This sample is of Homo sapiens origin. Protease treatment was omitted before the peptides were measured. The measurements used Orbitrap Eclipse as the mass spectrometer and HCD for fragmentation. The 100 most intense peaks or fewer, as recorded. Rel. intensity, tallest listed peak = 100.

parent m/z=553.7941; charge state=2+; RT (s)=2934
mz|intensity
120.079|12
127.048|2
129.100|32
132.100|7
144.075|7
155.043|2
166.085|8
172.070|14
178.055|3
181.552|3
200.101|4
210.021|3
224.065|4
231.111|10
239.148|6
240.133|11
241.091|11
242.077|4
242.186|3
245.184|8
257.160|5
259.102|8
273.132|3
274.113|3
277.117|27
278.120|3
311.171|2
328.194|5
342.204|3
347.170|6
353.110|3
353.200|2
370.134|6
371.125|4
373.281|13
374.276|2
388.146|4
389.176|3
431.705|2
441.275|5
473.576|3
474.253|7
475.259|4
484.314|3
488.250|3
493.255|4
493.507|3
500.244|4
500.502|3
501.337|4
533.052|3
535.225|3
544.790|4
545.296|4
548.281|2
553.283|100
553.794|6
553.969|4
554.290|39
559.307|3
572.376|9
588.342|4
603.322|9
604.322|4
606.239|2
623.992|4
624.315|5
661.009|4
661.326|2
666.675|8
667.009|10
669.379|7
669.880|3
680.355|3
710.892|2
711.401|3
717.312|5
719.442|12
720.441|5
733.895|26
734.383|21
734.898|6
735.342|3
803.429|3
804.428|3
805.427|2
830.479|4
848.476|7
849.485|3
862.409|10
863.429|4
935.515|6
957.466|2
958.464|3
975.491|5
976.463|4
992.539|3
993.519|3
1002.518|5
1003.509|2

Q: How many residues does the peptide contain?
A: The peptide has 10 residues.

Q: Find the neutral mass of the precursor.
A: With 1.00728 as the proton mass, (m/z − 1.00728) × 2 = 1105.574 Da.

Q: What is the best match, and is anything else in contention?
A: NGSEFAQKLL (confidence 0.99)

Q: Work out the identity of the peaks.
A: 120.08 imm. F; 132.10 y1; 144.08 a2; 155.04 b2-NH3; 172.07 b2; 231.11 a3; 241.09 b3-H2O; 242.08 b3-NH3; 245.18 y2; 259.10 b3; 328.19 int(AQK); 347.17 int(FAQ); 370.13 b4-H2O; 371.13 b4-NH3; 373.28 y3; 388.15 b4; 431.71 b8++; 484.31 y4-NH3; 488.25 b9++; 501.34 y4; 535.23 b5; 544.79 precursor-H2O++; 545.30 precursor-H2O++ 13C; 553.79 precursor++; 572.38 y5; 606.24 b6; 719.44 y6; 720.44 y6 13C; 830.48 y7-H2O; 848.48 y7; 849.49 y7 13C; 862.41 b8; 935.52 y8; 957.47 b9-H2O; 958.46 b9-NH3; 975.49 b9; 992.54 y9

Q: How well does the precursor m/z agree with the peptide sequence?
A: m/z calculated: 553.7957. Resulting error: -2.8 ppm.